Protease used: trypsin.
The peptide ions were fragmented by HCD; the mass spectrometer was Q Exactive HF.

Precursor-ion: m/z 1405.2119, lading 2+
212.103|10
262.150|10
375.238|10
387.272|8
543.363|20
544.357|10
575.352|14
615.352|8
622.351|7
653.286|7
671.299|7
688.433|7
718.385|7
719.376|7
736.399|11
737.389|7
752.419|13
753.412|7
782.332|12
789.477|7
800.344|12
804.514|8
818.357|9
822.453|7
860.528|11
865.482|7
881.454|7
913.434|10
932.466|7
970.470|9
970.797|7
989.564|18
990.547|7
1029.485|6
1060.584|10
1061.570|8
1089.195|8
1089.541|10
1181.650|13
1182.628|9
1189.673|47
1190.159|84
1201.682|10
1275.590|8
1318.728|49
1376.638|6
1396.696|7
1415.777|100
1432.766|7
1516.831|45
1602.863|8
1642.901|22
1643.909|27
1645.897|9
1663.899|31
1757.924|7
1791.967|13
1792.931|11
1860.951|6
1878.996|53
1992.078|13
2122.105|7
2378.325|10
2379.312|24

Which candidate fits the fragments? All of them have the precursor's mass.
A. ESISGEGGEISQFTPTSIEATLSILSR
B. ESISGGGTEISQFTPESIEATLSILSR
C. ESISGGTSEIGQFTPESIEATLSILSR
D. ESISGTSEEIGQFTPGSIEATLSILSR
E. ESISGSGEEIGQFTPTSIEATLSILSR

B, sequence ESISGGGTEISQFTPESIEATLSILSR. Totals of matched b and y ions: 8 for A, 16 for B, 13 for C, 8 for D and 8 for E.

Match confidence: 0.99
Fragment ions:
y2 262.150
y3 375.238
y5 575.352
b8-H2O 671.299
y6 688.433
y7 789.477
b9-H2O 800.344
b9 818.357
y8 860.528
b10-H2O 913.434
y9 989.564
y11 1189.673
b13-H2O 1275.590
y12 1318.728
b14-H2O 1376.638
precursor-NH3²⁺ 1396.696
y13 1415.777
y14 1516.831
y15-H2O 1645.897
y15 1663.899
y16 1791.967
y17-H2O 1860.951
y17 1878.996
y18 1992.078